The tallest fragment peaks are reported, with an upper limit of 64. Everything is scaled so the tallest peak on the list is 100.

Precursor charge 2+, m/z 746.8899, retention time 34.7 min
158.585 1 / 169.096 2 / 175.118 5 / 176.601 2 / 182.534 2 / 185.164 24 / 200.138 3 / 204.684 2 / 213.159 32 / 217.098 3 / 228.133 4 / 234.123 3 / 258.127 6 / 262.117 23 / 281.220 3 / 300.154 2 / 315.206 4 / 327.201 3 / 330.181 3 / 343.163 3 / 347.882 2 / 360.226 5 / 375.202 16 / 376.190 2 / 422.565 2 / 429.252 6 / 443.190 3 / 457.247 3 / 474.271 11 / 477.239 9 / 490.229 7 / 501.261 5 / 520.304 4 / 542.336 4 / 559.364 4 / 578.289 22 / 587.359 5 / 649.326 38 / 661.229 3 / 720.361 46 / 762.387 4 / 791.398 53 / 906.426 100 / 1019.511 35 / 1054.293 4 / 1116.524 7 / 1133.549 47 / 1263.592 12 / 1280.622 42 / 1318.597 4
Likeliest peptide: VLFNLDAAATTSNR
Reliability: 0.99
Mods: none
Molecular formula: C64H105N19O22
Calculated mass: 1491.7682 Da
Neutral mass: 1491.765 Da
Order not fixed by the main ion series: V1-L2, S12-N13
Fragment matches:
158.585 1 = ? / 169.096 2 = ? / 175.118 5 = y(1) / 176.601 2 = ? / 182.534 2 = ? / 185.164 24 = a(2) / 200.138 3 = int NL-CO / 204.684 2 = ? / 213.159 32 = b(2) / 217.098 3 = ? / 228.133 4 = int NL / 234.123 3 = int FN-CO / 258.127 6 = ? / 262.117 23 = int FN / 281.220 3 = ? / 300.154 2 = int LDA / 315.206 4 = ? / 327.201 3 = ? / 330.181 3 = ? / 343.163 3 = int NLD / 347.882 2 = ? / 360.226 5 = b(3) / 375.202 16 = int LFN / 376.190 2 = y(3) / 422.565 2 = ? / 429.252 6 = ? / 443.190 3 = ? / 457.247 3 = b(4)-NH3 / 474.271 11 = b(4) / 477.239 9 = y(4) / 490.229 7 = int FNLD / 501.261 5 = ? / 520.304 4 = ? / 542.336 4 = ? / 559.364 4 = ? / 578.289 22 = y(5) / 587.359 5 = b(5) / 649.326 38 = y(6) / 661.229 3 = ? / 720.361 46 = y(7) / 762.387 4 = ? / 791.398 53 = y(8) / 906.426 100 = y(9) / 1019.511 35 = y(10) / 1054.293 4 = ? / 1116.524 7 = y(11)-NH3 / 1133.549 47 = y(11) / 1263.592 12 = y(12)-NH3 / 1280.622 42 = y(12) / 1318.597 4 = ?

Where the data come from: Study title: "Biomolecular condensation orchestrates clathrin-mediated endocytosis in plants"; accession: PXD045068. The sample analysed here came from Arabidopsis thaliana. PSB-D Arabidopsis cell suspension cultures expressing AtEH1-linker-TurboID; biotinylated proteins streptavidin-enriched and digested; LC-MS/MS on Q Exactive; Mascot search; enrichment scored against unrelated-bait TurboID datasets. Sample details: strain: PSB-D; material: cell suspension culture. The protease used was trypsin. The instrument was Q Exactive.